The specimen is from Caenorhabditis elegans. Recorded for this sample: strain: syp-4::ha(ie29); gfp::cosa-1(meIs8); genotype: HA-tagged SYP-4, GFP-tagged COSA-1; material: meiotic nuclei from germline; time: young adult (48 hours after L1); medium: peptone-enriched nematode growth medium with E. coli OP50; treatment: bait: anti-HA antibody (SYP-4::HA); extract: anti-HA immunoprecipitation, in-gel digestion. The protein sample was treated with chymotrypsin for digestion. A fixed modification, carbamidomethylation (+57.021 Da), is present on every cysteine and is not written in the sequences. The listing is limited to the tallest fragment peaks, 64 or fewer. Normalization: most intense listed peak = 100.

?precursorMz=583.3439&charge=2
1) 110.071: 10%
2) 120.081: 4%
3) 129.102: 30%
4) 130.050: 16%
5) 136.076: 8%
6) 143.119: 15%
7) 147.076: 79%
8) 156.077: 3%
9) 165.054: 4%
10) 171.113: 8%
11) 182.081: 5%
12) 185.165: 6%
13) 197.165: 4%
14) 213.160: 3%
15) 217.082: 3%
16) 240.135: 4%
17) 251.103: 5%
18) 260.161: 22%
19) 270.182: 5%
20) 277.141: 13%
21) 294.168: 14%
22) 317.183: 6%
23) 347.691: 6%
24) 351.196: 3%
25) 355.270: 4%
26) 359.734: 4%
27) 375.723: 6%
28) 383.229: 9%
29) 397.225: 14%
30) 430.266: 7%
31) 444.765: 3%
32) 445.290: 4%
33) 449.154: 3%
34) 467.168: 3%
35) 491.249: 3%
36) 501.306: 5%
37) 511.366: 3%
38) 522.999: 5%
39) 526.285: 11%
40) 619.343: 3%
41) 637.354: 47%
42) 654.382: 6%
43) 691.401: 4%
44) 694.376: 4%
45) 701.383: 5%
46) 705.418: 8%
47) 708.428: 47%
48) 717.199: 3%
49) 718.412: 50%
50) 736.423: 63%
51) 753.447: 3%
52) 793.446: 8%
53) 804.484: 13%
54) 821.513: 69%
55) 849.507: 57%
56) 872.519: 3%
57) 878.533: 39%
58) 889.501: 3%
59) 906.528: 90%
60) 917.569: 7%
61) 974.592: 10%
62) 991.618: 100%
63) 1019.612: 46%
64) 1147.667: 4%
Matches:
1. HRAGSKVIGIQ: 99%
Molecular formula: C50H88N18O14
Intensity explained: 79%
Backbone bonds with an ion: 6 of 10
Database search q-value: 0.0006
Organism: Caenorhabditis elegans
Fragment assignments:
991.62,a10
906.53,b9
147.08,y1
821.51,a8
736.42,b7
849.51,b8
718.41,b7-H2O
708.43,a7
637.35,b6
1019.61,b10
878.53,a9
260.16,y2
130.05,y1-NH3
143.12,internal IG-CO
294.17,b2
277.14,b2-NH3
110.07,immonium H
171.11,internal IG
430.27,y4
185.17,internal VI-CO
317.18,y3
270.18,internal VIG
501.31,b10-H2O++
872.52,y9
889.50,b9-NH3
491.25,b5-H2O
444.77,b9-H2O++
213.16,internal VI
619.34,b6-H2O